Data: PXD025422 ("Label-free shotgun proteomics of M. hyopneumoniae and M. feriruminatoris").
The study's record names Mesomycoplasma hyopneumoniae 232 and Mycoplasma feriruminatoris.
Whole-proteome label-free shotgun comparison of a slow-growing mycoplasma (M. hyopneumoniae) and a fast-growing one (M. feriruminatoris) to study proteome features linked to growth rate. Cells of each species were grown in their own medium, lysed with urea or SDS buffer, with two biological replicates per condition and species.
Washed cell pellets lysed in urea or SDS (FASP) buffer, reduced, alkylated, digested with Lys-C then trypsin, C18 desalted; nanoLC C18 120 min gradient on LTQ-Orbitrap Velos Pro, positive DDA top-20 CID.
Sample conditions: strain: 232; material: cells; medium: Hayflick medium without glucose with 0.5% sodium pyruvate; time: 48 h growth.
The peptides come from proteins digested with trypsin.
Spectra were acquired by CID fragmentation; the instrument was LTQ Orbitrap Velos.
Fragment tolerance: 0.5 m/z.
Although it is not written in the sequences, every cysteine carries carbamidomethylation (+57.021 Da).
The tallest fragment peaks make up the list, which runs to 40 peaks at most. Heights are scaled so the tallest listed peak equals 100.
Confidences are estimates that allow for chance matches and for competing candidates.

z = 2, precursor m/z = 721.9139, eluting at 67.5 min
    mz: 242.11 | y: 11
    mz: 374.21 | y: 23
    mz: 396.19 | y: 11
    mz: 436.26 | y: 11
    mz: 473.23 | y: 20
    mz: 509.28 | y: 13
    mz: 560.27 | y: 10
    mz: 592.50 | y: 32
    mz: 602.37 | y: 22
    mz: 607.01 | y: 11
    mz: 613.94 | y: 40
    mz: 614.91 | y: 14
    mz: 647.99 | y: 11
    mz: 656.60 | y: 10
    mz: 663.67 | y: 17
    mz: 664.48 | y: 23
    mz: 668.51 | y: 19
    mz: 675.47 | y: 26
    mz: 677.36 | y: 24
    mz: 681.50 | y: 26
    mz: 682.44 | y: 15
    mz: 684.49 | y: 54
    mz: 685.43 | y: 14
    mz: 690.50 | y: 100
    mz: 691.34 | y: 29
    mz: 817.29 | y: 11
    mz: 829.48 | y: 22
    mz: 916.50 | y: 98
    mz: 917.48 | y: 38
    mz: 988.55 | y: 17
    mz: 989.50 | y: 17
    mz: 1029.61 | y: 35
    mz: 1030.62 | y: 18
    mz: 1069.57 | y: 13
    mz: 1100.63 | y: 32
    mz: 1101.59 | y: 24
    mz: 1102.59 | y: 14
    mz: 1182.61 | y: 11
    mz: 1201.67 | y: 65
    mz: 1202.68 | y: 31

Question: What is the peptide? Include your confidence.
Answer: LQTAISNIEVINK (very high)

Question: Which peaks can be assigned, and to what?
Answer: 374.21 y3+, 473.23 y4+, 602.37 y5+, 829.48 y7+, 916.50 y8+, 1029.61 y9+, 1100.63 y10+, 1201.67 y11+, 242.11 b2+, 1069.57 b10+, 1182.61 b11+, 592.50 y11-H2O++, 396.19 b4-H2O+, 509.28 b5-H2O+, 917.48 y8+ isotope, 1030.62 y9+ isotope, 1101.59 y10+ isotope, 1202.68 y11+ isotope

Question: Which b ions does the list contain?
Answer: b2, b10 and b11.

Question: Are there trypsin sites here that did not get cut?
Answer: No missed sites.

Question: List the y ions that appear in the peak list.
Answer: y3, y4, y5, y7, y8, y9, y10 and y11.

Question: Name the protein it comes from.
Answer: Valine--tRNA ligase (valS, Q5ZZL4, Mesomycoplasma hyopneumoniae), residues 177 to 189.